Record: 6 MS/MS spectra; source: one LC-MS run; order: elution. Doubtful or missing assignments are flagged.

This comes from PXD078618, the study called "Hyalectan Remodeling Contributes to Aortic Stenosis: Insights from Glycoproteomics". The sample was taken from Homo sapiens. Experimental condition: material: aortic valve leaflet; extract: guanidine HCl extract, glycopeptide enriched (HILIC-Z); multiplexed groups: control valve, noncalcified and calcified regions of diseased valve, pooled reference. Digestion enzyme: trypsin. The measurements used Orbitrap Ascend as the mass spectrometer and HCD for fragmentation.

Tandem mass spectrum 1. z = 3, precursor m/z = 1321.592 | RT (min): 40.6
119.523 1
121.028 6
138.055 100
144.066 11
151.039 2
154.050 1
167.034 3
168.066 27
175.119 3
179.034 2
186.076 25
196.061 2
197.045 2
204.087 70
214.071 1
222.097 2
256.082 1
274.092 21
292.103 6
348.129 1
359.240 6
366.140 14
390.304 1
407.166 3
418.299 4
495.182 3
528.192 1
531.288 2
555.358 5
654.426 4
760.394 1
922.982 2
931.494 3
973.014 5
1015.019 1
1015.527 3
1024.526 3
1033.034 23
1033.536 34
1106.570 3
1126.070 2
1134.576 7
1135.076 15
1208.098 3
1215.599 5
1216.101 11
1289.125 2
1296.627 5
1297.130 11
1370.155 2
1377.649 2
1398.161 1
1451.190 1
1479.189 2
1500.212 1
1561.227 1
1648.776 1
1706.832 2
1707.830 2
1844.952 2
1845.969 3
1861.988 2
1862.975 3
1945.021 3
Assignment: (+304.21)-LHVGNYNGTAGDALR plus an N-glycan near 2101 Da; its composition is open
Confidence: 0.90
Labelled peaks: {"175.119": "y1", "359.240": "y3", "531.288": "y5", "760.394": "y8", "418.299": "b1", "555.358": "b2", "654.426": "b3", "390.304": "a1", "138.055": "ox HexNAc fragment", "144.066": "ox HexNAc fragment", "168.066": "ox HexNAc-2H2O", "186.076": "ox HexNAc-H2O", "204.087": "ox HexNAc", "274.092": "ox NeuAc-H2O", "292.103": "ox NeuAc", "366.140": "ox HexHexNAc", "528.192": "ox Hex2HexNAc", "931.494": "Y0++", "1033.034": "Y1++", "1134.576": "Y2++", "1215.599": "Y3++", "1296.627": "Y4++", "1377.649": "Y5++", "1861.988": "Y0", "1033.536": "Y1++ isotope", "1135.076": "Y2++ isotope", "1216.101": "Y3++ isotope", "1297.130": "Y4++ isotope", "1862.975": "Y0 isotope"}

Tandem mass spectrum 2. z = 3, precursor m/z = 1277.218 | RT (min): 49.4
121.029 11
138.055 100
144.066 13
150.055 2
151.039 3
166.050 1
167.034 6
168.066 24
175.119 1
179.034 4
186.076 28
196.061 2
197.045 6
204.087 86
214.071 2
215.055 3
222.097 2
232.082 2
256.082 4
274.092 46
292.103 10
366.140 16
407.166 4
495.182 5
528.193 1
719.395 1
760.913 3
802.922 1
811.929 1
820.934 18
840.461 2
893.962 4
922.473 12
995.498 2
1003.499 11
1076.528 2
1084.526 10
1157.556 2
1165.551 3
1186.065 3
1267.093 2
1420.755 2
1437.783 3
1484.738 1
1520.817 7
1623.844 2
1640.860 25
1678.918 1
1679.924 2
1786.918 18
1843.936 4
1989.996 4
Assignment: not identified

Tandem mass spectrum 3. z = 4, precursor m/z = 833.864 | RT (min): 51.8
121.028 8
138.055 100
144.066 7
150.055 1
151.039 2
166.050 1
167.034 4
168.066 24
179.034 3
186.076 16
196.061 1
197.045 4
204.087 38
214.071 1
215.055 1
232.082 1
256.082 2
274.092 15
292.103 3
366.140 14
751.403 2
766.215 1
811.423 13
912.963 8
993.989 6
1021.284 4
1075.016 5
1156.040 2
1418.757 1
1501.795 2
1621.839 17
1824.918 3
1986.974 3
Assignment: unassigned

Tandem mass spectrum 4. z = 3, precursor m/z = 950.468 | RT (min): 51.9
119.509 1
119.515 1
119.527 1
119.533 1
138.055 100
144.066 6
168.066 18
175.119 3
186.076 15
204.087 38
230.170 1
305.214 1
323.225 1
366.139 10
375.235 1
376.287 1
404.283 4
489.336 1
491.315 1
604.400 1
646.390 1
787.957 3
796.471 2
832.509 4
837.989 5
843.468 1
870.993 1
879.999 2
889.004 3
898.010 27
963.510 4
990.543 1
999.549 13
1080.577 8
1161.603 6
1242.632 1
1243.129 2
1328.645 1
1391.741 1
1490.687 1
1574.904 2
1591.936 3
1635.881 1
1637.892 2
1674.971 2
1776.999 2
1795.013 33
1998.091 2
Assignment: (+304.21)-VSLLDN(+1257.45)GTLTVR
Confidence: 0.90
Labelled peaks: {"175.119": "y1", "375.235": "y3", "646.390": "y6", "404.283": "b1", "491.315": "b2", "604.400": "b3", "832.509": "b5", "376.287": "a1", "138.055": "ox HexNAc fragment", "144.066": "ox HexNAc fragment", "168.066": "ox HexNAc-2H2O", "186.076": "ox HexNAc-H2O", "204.087": "ox HexNAc", "366.139": "ox HexHexNAc", "796.471": "Y0++", "898.010": "Y1++", "999.549": "Y2++", "1080.577": "Y3++", "1161.603": "Y4++", "1242.632": "Y5++", "1591.936": "Y0", "1795.013": "Y1", "1998.091": "Y2", "305.214": "intact tag", "1243.129": "Y5++ isotope"}

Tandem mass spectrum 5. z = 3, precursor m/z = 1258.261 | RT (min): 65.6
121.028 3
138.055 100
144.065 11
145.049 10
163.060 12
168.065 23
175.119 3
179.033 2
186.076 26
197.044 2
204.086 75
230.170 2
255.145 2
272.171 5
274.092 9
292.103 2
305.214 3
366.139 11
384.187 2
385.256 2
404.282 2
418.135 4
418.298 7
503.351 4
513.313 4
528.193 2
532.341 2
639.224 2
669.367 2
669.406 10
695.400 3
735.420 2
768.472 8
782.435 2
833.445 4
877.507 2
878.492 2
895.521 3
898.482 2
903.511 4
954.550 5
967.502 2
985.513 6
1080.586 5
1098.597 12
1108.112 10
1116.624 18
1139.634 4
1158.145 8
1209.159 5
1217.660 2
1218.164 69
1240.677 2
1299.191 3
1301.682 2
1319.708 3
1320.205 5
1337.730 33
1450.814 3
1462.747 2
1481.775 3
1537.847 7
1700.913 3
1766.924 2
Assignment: (+304.21)-LNYSLPTGQWVGVQLPR plus an N-glycan near 1541 Da; its composition is open
Confidence: 0.90
Labelled peaks: {"175.119": "y1", "272.171": "y2", "385.256": "y3", "513.313": "y4", "669.406": "y6", "768.472": "y7", "954.550": "y8", "1139.634": "y10", "1240.677": "y11", "1337.730": "y12", "669.367": "y12++", "1450.814": "y13", "1537.847": "y14", "1700.913": "y15", "418.298": "b1", "532.341": "b2", "695.400": "b3", "782.435": "b4", "895.521": "b5", "255.145": "y2-NH3", "1319.708": "y12-H2O", "877.507": "b5-H2O", "878.492": "b5-NH3", "138.055": "ox HexNAc fragment", "144.065": "ox HexNAc fragment", "168.065": "ox HexNAc-2H2O", "186.076": "ox HexNAc-H2O", "204.086": "ox HexNAc", "366.139": "ox HexHexNAc", "528.193": "ox Hex2HexNAc", "1116.624": "Y0++", "1218.164": "Y1++", "384.187": "int. PTGQ", "305.214": "intact tag"}

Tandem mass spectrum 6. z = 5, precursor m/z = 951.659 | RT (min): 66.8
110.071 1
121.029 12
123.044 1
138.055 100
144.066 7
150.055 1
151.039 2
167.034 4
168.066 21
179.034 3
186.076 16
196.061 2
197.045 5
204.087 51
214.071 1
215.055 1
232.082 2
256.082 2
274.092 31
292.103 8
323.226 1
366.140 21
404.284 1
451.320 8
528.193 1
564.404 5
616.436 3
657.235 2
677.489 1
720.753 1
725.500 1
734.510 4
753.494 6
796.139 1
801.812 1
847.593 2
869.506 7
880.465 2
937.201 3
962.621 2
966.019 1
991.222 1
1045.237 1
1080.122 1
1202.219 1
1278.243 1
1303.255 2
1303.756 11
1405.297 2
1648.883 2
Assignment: (+304.21)-VVLHPNYSQVDIGLIK(+304.21) with an N-glycan of about 2351 Da, composition not settled
Confidence: 0.90
Labelled peaks: {"451.320": "y1", "564.404": "y2", "677.489": "y3", "734.510": "y4", "847.593": "y5", "962.621": "y6", "404.284": "b1", "616.436": "b3", "753.494": "b4", "725.500": "a4", "138.055": "ox HexNAc fragment", "144.066": "ox HexNAc fragment", "168.066": "ox HexNAc-2H2O", "186.076": "ox HexNAc-H2O", "204.087": "ox HexNAc", "366.140": "ox HexHexNAc", "528.193": "ox Hex2HexNAc", "801.812": "Y0+++", "869.506": "Y1+++", "937.201": "Y2+++", "991.222": "Y3+++", "1045.237": "Y4+++", "1202.219": "Y0++", "1303.756": "Y1++", "1405.297": "Y2++", "110.071": "imm(H)"}